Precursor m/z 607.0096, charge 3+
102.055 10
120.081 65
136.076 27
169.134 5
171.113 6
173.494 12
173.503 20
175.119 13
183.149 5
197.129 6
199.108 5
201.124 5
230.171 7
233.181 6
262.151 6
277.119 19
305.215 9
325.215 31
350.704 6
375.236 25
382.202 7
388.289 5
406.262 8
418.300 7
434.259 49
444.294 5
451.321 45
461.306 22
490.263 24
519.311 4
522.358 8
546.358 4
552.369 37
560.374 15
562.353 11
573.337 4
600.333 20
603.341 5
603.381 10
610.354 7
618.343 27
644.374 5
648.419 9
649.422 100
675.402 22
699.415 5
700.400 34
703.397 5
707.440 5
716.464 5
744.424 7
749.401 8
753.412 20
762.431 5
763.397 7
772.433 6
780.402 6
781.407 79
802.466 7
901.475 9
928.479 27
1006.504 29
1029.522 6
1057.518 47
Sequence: (tmtpro)-EPSYFEIPTK(tmtpro) (99%)
Monoisotopic mass: 1818.0060 Da; Mass error: +0.5 ppm; Bonds covered: 8 of 9; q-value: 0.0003; Residues whose order the peaks leave open: P2-S3
Peaks accounted for: imm. E 102.06; imm. F 120.08; imm. Y 136.08; int. PT-CO 171.11; int. PT 199.11; int. FE 277.12; cleaved tag 305.22; y(3)++ 325.22; a(1) 406.26; b(1) 434.26; y(1) 451.32; y(2) 552.37; b(3)-H2O 600.33; b(3) 618.34; y(3) 649.42; a(4) 753.41; b(4)-H2O 763.40; b(4) 781.41; b(5) 928.48; a(6) 1029.52; b(6) 1057.52
Apparently also in the isolation window: (tmtpro)-IQGLTVEQAEAVVR (3+, m/z 606.35): y(1) 175.12; y(4) 444.29; b(2) 546.36; y(5) 573.34; b(3) 603.38; y(6) 644.37; b(4) 716.46; y(7) 772.43; y(8) 901.48

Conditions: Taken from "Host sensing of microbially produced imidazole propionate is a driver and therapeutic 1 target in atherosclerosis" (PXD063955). Sample from Mus musculus. The proteins underwent trypsin digestion. The peptide ions were fragmented by HCD; the mass spectrometer was Orbitrap Fusion.